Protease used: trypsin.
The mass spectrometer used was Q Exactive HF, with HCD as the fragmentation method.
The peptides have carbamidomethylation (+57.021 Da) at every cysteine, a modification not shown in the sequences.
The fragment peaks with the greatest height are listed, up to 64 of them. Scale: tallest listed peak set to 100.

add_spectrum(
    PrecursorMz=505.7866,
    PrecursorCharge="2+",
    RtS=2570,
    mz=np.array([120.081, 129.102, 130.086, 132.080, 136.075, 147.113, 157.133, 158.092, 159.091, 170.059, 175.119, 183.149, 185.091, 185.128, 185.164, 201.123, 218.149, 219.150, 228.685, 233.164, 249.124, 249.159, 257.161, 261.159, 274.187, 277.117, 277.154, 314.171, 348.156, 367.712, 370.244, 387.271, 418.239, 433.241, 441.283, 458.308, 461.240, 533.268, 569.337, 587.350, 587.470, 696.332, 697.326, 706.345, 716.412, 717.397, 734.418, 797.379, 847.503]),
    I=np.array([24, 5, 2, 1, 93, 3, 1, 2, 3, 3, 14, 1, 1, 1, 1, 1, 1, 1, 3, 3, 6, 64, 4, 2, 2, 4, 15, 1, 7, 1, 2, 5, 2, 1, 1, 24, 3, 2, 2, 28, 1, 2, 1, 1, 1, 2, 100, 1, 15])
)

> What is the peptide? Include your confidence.
YLFEALVR (almost certain, 99%)

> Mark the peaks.
120.081 is imm(F), 136.075 is imm(Y), 157.133 is internal AL-CO, 158.092 is y1-NH3, 175.119 is y1, 185.128 is internal AL, 233.164 is internal LF-CO, 249.124 is internal FE-CO, 249.159 is a2, 257.161 is y2-NH3, 261.159 is internal LF, 274.187 is y2, 277.117 is internal FE, 277.154 is b2, 314.171 is internal EAL, 348.156 is internal FEA, 367.712 is y6++, 370.244 is y3-NH3, 387.271 is y3, 441.283 is y4-NH3, 458.308 is y4, 461.240 is internal LFEA, 569.337 is y5-H2O, 587.350 is y5, 716.412 is y6-H2O, 717.397 is y6-NH3, 734.418 is y6, 847.503 is y7

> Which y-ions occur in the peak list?
y1, y2, y3, y4, y5, y6 and y7.

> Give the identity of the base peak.
m/z 734.418 is due to y6, that is, the last 6 residues (FEALVR), charge 1+.